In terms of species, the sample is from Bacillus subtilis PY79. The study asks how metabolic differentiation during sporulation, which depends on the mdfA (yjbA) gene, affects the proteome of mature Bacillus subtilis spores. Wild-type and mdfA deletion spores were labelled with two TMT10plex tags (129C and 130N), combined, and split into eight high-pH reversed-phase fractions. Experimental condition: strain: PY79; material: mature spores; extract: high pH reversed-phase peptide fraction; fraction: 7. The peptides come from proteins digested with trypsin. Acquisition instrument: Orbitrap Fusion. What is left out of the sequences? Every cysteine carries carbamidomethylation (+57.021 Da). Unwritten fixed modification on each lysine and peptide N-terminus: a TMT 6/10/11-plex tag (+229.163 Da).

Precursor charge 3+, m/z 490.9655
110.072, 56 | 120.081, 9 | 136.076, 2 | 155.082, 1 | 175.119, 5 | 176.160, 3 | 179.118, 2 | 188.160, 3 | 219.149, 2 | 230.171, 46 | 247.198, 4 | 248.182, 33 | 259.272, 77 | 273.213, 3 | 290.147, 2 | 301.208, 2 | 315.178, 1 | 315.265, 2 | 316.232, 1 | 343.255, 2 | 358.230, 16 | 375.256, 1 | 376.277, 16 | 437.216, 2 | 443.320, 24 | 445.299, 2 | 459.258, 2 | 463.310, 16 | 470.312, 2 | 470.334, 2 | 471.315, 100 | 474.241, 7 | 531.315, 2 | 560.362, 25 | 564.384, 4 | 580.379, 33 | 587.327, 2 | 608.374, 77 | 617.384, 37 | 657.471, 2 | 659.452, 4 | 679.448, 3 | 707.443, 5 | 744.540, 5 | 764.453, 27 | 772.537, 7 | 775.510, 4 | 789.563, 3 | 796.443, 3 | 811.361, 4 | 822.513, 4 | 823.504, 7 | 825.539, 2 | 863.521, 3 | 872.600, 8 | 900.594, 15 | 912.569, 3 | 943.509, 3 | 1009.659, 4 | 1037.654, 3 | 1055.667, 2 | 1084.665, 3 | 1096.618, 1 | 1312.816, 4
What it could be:
1) AGLHVFGPSK: 99%
Modifications: only the fixed ones; Formula: C63[13C]8H113N15[15N]2O16; Matched intensity: 67%; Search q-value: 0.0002; Source protein: Phosphoribosylamine--glycine ligase (purD, P12039); Species: Bacillus subtilis
Explained peaks:
110.072, 56 (Imm-H) | 120.081, 9 (Imm-F) | 136.076, 2 (?) | 155.082, 1 (GP internal) | 175.119, 5 (?) | 176.160, 3 (?) | 179.118, 2 (?) | 188.160, 3 (?) | 219.149, 2 (?) | 230.171, 46 (intact tag) | 247.198, 4 (?) | 248.182, 33 (?) | 259.272, 77 (?) | 273.213, 3 (a1) | 290.147, 2 (?) | 301.208, 2 (b1) | 315.178, 1 (?) | 315.265, 2 (?) | 316.232, 1 (?) | 343.255, 2 (?) | 358.230, 16 (b2) | 375.256, 1 (?) | 376.277, 16 (y1) | 437.216, 2 (?) | 443.320, 24 (a3) | 445.299, 2 (y2-H2O) | 459.258, 2 (?) | 463.310, 16 (y2) | 470.312, 2 (?) | 470.334, 2 (?) | 471.315, 100 (b3) | 474.241, 7 (?) | 531.315, 2 (?) | 560.362, 25 (y3) | 564.384, 4 (?) | 580.379, 33 (a4) | 587.327, 2 (?) | 608.374, 77 (b4) | 617.384, 37 (y4) | 657.471, 2 (?) | 659.452, 4 (?) | 679.448, 3 (a5) | 707.443, 5 (b5) | 744.540, 5 (?) | 764.453, 27 (y5) | 772.537, 7 (?) | 775.510, 4 (?) | 789.563, 3 (?) | 796.443, 3 (?) | 811.361, 4 (?) | 822.513, 4 (?) | 823.504, 7 (?) | 825.539, 2 (?) | 863.521, 3 (y6) | 872.600, 8 (?) | 900.594, 15 (?) | 912.569, 3 (?) | 943.509, 3 (?) | 1009.659, 4 (?) | 1037.654, 3 (?) | 1055.667, 2 (?) | 1084.665, 3 (?) | 1096.618, 1 (?) | 1312.816, 4 (?)